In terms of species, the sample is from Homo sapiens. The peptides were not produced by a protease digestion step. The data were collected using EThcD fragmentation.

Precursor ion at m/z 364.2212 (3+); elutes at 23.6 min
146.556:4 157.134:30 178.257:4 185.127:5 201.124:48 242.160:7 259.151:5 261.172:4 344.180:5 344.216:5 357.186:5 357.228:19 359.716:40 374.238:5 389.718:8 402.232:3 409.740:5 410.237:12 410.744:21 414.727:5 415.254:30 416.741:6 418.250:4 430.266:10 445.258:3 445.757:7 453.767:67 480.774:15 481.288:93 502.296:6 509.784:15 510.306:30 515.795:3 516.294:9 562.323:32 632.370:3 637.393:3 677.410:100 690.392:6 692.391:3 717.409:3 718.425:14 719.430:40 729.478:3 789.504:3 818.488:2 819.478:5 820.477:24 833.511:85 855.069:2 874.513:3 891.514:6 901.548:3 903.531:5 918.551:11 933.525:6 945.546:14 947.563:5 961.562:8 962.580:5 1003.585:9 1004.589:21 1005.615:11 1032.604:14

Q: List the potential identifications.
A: ALATRFRQK (very strong, 99%)

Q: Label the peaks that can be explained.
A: 418.250 (y6++) | 453.767 (y7++ +A) | 510.306 (y8++ +L) | 259.151 (z2 +QK) | 415.254 (z3 +R) | 562.323 (z4 +F) | 718.425 (z5 +R) | 359.716 (z5++) | 819.478 (z6 +T) | 410.237 (z6++) | 445.757 (z7++ +A) | 1003.585 (z8 +L) | 502.296 (z8++) | 185.127 (b2 +AL) | 374.238 (c4) | 677.410 (c6 +RF) | 833.511 (c7 +R) | 961.562 (c8 +Q) | 481.288 (c8++) | 717.409 (y5-NH3) | 409.740 (y6-NH3++) | 445.258 (y7-NH3++) | 719.430 (z5+H) | 820.477 (z6+H) | 891.514 (z7+H) | 157.134 (a2)

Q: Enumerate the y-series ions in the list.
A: y6, y7 and y8.

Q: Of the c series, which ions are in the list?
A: c4, c6, c7 and c8.

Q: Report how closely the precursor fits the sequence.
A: Expected m/z 364.2208; deviation +1.0 ppm.

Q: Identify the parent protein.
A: Tumor necrosis factor alpha-induced protein 8-like protein 2 (TNFAIP8L2, Q6P589), residues 85 to 93.